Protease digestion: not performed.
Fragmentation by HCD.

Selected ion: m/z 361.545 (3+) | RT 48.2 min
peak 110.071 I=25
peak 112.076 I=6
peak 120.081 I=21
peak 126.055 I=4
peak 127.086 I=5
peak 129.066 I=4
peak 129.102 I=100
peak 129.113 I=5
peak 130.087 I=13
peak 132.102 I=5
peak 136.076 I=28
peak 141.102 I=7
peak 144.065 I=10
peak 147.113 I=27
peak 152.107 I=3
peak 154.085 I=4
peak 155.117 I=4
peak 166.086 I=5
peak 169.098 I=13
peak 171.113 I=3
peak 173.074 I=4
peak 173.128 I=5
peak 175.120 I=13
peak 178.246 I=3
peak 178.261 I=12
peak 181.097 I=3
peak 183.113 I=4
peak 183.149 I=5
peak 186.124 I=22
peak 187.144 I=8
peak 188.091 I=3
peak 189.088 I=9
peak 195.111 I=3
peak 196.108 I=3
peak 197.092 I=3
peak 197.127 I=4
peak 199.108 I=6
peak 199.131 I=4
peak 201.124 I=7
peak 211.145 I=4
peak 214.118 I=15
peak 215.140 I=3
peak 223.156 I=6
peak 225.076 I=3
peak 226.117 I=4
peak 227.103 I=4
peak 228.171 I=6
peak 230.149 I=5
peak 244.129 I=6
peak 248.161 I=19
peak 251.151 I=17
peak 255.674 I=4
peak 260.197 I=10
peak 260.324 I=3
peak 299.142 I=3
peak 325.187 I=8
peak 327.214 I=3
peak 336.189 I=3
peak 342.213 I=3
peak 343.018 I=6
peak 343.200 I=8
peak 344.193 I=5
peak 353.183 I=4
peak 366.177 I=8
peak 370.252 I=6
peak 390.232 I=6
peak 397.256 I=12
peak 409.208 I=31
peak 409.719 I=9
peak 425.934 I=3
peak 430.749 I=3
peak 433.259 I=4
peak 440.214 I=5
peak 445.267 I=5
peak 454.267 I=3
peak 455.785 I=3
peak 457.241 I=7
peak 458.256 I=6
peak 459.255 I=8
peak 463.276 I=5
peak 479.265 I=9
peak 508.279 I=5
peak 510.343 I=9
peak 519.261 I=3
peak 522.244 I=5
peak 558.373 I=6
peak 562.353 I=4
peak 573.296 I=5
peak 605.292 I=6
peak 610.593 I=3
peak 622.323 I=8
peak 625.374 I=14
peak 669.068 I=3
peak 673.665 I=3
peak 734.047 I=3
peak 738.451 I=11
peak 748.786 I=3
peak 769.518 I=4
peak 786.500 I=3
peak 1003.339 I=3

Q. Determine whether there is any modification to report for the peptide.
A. None.

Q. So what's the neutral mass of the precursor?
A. Subtract 1.00728 from the m/z and multiply the result by 3: 1081.613 Da.

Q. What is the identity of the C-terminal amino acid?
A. Lysine, i.e. K.

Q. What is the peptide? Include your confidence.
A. DTKLDLHLK
Assignment confidence: 0.98

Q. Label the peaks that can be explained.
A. 147.113 is y1 | 260.197 is y2 | 397.256 is y3 | 199.131 is y3 2+ | 510.343 is y4 | 255.674 is y4 2+ | 625.374 is y5 | 738.451 is y6 | 458.256 is b4 | 573.296 is b5 | 129.102 is y1-H2O | 130.087 is y1-NH3 | 189.088 is a2 | 110.071 is immonium H

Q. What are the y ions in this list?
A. y1, y2, y3, y4, y5 and y6.

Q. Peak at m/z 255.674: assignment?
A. At m/z 255.674: y4 2+, corresponding to the last 4 residues (LHLK), charge 2+.

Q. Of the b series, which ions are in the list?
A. b4 and b5.

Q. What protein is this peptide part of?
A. DNA-dependent protein kinase catalytic subunit (PRKDC, P78527), residues 1681 to 1689.